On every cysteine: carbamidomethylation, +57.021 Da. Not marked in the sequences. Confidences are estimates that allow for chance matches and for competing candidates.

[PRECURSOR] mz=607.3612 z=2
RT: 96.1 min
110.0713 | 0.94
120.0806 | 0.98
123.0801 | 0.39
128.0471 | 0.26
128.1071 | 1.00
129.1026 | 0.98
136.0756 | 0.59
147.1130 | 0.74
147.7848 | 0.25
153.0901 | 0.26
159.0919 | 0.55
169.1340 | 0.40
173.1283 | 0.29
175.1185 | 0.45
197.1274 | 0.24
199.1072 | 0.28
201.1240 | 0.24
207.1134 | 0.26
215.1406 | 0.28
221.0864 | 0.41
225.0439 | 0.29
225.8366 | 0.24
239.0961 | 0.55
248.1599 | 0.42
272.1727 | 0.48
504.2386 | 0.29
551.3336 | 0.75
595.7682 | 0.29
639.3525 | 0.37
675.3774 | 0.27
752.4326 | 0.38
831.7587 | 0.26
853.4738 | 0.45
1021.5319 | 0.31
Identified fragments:
147.1130  y1
248.1599  y2
639.3525  b5
752.4326  b6
853.4738  b7
129.1026  y1-18
Best hit: [Delta:H(2)C(2)]-RVLDELTLTK - fair
Observed mass: 1212.708 Da

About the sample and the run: organism=Mus musculus. Experimental condition: strain: Flp-In T-REx 293; material: cells; genotype: TBLR1 knockout; treatment: bait: wild-type TBLR1-mCherry. The peptides come from proteins digested with trypsin. The data were collected using HCD fragmentation.